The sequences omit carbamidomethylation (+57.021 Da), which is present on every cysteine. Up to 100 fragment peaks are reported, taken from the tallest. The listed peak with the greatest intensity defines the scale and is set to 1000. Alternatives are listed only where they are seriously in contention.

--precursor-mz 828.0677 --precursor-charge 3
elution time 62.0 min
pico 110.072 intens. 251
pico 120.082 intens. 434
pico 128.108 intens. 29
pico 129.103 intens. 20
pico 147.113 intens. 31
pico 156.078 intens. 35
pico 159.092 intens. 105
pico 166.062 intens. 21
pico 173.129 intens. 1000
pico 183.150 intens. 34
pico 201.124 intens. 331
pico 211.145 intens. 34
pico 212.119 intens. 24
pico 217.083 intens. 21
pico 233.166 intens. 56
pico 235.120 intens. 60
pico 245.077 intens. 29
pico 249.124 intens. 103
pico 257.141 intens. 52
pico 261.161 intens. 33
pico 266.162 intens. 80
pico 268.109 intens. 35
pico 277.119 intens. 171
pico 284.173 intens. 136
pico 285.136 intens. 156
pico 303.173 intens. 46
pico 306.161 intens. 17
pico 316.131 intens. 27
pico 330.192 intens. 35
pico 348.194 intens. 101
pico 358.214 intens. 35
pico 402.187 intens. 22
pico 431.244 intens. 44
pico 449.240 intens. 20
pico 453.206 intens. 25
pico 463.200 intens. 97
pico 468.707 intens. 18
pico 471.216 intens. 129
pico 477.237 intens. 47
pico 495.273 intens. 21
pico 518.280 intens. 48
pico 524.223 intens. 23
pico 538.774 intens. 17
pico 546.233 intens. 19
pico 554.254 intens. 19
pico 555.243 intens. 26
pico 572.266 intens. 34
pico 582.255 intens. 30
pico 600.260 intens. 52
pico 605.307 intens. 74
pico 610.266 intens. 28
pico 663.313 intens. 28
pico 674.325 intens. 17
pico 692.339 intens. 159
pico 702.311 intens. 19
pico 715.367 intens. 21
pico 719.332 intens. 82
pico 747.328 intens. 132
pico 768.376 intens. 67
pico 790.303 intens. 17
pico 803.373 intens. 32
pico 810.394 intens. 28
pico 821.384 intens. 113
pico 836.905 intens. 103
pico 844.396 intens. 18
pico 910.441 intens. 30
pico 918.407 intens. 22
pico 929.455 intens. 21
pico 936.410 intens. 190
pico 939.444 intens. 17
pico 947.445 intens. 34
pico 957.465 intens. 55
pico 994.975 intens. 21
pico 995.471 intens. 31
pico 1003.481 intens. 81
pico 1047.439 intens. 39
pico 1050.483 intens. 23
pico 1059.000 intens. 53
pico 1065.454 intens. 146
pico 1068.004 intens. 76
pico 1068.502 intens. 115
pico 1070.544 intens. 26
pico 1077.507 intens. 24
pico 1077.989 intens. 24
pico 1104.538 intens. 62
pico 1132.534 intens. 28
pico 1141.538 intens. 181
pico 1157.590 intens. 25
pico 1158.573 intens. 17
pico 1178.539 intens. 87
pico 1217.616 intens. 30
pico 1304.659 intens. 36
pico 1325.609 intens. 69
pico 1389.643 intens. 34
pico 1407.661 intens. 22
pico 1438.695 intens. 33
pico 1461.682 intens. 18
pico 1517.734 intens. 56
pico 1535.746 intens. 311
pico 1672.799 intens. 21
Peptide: SLFEWFHPLFLEDESSSFHK
Posterior probability: 99%
Mass error: +6.9 ppm
Bond coverage: 18 of 19
Taxon: Homo sapiens
Order taken from the database: S1-L2
Marked peaks:
110.072 → H immonium
120.082 → F immonium
129.103 → y1-H2O
147.113 → y1
159.092 → W immonium
173.129 → a2
183.150 → int PL-CO
201.124 → b2
211.145 → int PL
217.083 → int ES
233.166 → int LF-CO
235.120 → int HP
245.077 → int ED
249.124 → int FE-CO
257.141 → int FH-CO
261.161 → int LF
266.162 → y2-H2O
277.119 → int FE
284.173 → y2
285.136 → int FH
316.131 → int EW
348.194 → b3
358.214 → int PLF
402.187 → y7-H2O(2+)
431.244 → y3
449.240 → a4
463.200 → int FEW
468.707 → y8(2+)
471.216 → int WFH
477.237 → b4
495.273 → int FHPL
518.280 → y4
524.223 → y9-H2O(2+)
600.260 → int EWFH
605.307 → y5
610.266 → int FEWF
663.313 → b5
674.325 → y6-H2O
692.339 → y6
715.367 → int PLFLED
768.376 → y13(2+)
803.373 → y7-H2O
810.394 → b6
821.384 → y7
836.905 → y14(2+)
910.441 → y15(2+)
918.407 → y8-H2O
936.410 → y8
939.444 → b15(2+)
947.445 → b7
994.975 → y16-NH3(2+)
995.471 → y16-NH3(2+) M+1
1003.481 → y16(2+)
1047.439 → y9-H2O
1059.000 → y17-H2O(2+)
1065.454 → y9
1068.004 → y17(2+)
1068.502 → y17(2+) M+1
1132.534 → y18-H2O(2+)
1141.538 → y18(2+)
1157.590 → b9
1178.539 → y10
1304.659 → b10
1325.609 → y11
1438.695 → y12
1517.734 → y13-H2O
1535.746 → y13
1672.799 → y14

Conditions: Sample origin: Homo sapiens. Fragmentation technique: HCD.